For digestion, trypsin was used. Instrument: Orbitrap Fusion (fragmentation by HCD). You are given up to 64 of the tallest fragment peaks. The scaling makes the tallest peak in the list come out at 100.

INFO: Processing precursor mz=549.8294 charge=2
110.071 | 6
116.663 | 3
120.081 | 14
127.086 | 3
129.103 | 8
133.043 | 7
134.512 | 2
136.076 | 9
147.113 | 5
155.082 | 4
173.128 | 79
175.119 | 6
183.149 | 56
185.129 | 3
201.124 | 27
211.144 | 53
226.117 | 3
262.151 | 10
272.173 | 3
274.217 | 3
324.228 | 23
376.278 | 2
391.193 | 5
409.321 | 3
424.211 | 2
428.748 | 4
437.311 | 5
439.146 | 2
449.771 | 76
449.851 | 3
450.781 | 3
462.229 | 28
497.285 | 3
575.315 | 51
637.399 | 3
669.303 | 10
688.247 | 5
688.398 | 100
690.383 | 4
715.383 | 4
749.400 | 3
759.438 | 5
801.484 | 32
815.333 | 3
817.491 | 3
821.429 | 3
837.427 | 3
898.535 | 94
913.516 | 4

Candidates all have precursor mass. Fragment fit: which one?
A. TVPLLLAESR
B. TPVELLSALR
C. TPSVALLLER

Answer: A
Tally of matched b and y ions: 10 for A, 3 for B and 2 for C.

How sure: secure
What each peak is: 173.128 a2 | 175.119 y1 | 183.149 internal PL-CO | 185.129 internal LA | 201.124 b2 | 211.144 internal PL | 262.151 y2 | 324.228 internal PLL | 391.193 y3 | 437.311 internal PLLL | 449.771 y8(2+) | 462.229 y4 | 575.315 y5 | 688.398 y6 | 801.484 y7 | 898.535 y8